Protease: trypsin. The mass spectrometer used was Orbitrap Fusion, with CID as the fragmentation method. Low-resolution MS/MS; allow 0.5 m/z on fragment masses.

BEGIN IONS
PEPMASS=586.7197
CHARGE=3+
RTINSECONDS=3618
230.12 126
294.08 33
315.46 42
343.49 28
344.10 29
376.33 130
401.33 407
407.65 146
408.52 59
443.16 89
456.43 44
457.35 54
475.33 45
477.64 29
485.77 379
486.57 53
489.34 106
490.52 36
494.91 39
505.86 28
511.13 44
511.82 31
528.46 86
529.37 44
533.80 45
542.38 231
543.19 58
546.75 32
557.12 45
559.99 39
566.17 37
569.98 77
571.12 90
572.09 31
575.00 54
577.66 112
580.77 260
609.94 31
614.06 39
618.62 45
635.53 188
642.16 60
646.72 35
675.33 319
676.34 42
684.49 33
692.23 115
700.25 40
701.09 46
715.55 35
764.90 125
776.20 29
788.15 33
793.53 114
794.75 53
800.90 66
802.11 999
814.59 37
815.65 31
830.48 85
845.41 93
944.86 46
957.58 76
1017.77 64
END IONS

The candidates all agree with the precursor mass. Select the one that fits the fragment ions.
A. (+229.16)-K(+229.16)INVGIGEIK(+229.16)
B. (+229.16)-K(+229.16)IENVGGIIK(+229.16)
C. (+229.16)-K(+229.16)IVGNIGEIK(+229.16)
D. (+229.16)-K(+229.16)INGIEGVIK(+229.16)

The peptide is (+229.16)-K(+229.16)INVGIGEIK(+229.16) (A). Matched b and y ions per candidate: 18 for A, 9 for B, 13 for C and 11 for D.

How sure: high
Annotation: 376.33 = y1, 489.34 = y2, 675.33 = y4, 845.41 = y6, 814.59 = b3, 407.65 = b3²⁺, 485.77 = b5²⁺, 542.38 = b6²⁺, 571.12 = b7²⁺, 635.53 = b8²⁺, 692.23 = b9²⁺, 577.66 = y9-H2O²⁺ or y9-NH3²⁺, 580.77 = prec-H2O³⁺, 490.52 = y2+i, 676.34 = y4+i